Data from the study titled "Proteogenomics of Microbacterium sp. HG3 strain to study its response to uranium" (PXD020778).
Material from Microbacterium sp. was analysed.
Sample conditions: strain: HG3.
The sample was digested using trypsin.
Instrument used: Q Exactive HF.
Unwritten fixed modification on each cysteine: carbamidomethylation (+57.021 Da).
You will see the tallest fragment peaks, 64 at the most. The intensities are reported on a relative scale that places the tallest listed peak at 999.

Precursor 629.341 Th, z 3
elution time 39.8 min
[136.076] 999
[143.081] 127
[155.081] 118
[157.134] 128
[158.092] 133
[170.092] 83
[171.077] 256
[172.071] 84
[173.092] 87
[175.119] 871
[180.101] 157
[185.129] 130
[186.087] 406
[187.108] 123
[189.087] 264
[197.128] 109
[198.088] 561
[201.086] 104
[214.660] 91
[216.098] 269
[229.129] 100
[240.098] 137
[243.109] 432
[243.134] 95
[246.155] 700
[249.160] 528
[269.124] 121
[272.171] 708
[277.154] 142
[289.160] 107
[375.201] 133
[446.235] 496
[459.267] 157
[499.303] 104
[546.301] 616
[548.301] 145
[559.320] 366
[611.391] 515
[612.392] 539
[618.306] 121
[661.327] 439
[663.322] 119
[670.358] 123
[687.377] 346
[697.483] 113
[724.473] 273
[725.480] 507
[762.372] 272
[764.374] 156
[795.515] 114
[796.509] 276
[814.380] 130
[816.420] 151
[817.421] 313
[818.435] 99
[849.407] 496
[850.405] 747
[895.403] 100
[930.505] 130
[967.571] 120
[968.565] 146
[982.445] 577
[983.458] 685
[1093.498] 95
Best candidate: IRDIIIANGASTDSGINR - almost certain
Modifications: none; Formula: C78H136N26O28; Explained intensity: 29%; Cleavages seen: 10 of 17; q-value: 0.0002; Order not shown by the fragments: I1-I5, N8-A10, G15-I16
Ion assignments:
| m/z | ion |
|---|---|
| 158.092 | y1-NH3 |
| 175.119 | y1 |
| 198.088 | int GAS-H2O |
| 216.098 | int GAS |
| 243.109 | int ANG |
| 289.160 | y2 |
| 459.267 | y4 |
| 546.301 | y5 |
| 611.391 | b5 |
| 661.327 | y6 |
| 724.473 | b6 |
| 762.372 | y7 |
| 795.515 | b7 |
| 849.407 | y8 |